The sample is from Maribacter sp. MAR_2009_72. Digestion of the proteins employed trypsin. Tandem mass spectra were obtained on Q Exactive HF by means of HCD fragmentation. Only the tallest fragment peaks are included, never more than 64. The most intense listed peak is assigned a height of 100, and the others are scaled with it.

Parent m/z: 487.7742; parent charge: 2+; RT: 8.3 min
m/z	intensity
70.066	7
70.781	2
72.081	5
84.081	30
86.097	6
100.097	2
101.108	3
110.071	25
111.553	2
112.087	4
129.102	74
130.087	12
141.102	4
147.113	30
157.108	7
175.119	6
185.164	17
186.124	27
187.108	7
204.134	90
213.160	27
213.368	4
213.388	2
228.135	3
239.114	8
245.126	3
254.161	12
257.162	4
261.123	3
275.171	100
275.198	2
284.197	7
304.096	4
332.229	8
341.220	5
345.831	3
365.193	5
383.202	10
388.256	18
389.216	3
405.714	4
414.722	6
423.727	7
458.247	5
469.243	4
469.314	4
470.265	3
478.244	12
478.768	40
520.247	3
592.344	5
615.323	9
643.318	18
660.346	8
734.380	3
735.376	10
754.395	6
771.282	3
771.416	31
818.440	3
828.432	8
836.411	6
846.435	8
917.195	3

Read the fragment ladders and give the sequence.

Converting the precursor at m/z 487.7742 (2+) to neutral mass gives 973.534 Da.

y ions read from the C-terminal end; the starting point is water plus a proton (19.018):
y1 147.113: +128.095 = K
y2 204.134: +57.021 = G
y3 332.229: +128.095 = K
y5 592.344: +260.115 = possibly L/I + M(+15.99), or P + Y (order not shown)
y7 818.440: +226.096 = possibly E + P (order not shown)
Delta mass, final y ion to intact peptide (MH+): 156.10 = R

Take a proton (1.007) as the start and read the b series from the N-terminus:
b2 254.161: +253.154 = possibly P + R (order not shown)
b3 383.202: +129.041 = E
b5 643.318: +260.116 = possibly L/I + M(+15.99), or P + Y (order not shown)
b6 771.416: +128.098 = K
b7 828.432: +57.016 = G
Taking water and the last b ion from MH+ leaves 128.10 = K

Given the precursor mass, the b ion at 254.161 and the y ion at 818.440 break bonds that are 97.05 apart: P

Together the steps give RPE<gap 260.116>KGK, with each open stretch written as its mass.

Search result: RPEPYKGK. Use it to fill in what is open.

- PY: calculated 260.116, observed 260.116
The peptide's calculated mass is 973.535 Da.

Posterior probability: 0.99
Assigned peaks:
ion	m/z
imm P	70.066
imm K-NH3	84.081
imm K	101.108
imm R-NH3	112.087
y1-H2O	129.102
y1-NH3	130.087
y1	147.113
y2-H2O	186.124
y2-NH3	187.108
y2	204.134
b2	254.161
y3	332.229
b3-H2O	365.193
b3	383.202
internal PYK	389.216
b7-H2O 2+	405.714
b7 2+	414.722
precursor-H2O 2+	478.768
y5	592.344
a5	615.323
b5	643.318
b6-NH3	754.395
b6	771.416
y7	818.440
b7	828.432